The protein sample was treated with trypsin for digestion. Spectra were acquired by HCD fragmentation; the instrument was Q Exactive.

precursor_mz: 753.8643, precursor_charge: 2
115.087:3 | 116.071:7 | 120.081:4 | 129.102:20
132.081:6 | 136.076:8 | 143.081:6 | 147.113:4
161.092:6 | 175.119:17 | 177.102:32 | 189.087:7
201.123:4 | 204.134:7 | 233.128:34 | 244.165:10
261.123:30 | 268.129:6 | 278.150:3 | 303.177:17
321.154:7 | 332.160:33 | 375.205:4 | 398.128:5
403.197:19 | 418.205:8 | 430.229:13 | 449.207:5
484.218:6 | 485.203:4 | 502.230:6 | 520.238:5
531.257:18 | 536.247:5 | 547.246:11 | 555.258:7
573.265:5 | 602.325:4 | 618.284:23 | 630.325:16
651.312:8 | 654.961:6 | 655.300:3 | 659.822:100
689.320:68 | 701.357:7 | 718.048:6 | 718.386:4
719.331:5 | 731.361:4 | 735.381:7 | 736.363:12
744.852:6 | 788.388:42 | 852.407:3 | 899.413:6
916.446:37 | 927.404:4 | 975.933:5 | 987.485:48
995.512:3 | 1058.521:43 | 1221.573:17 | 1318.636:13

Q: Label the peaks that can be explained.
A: [(115.087, "internal-AA-CO"), (136.076, "immonium Y"), (143.081, "internal-AA"), (161.092, "a2+"), (175.119, "y1+"), (189.087, "b2+"), (233.128, "internal-PY-CO"), (261.123, "internal-PY"), (268.129, "b3-H2O+"), (303.177, "y3+"), (332.160, "internal-PYA"), (403.197, "internal-PYAA"), (418.205, "y4+"), (449.207, "b4+"), (502.230, "b5-H2O+"), (520.238, "b5+"), (531.257, "internal-PYAAQ"), (547.246, "y5+"), (573.265, "b6-H2O+"), (618.284, "y6+"), (630.325, "internal-PYAAQV"), (651.312, "y13-NH3++"), (659.822, "y13++"), (689.320, "y7+"), (719.331, "b7+"), (744.852, "precursor-H2O++"), (788.388, "y8+"), (899.413, "y9-NH3+"), (916.446, "y9+"), (987.485, "y10+"), (1058.521, "y11+"), (1318.636, "y13+")]

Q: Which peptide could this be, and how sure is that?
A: STPYAAQVAAEDAGR
P(correct): 99%
Other candidates: none in contention

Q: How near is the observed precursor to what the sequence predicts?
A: Using the theoretical m/z of 753.8628, one obtains an error of +2.0 ppm.

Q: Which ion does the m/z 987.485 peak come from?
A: The annotation at m/z 987.485 is y10+, which stands for the last 10 residues (AQVAAEDAGR), charge 1+.

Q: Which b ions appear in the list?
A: b2, b4, b5 and b7.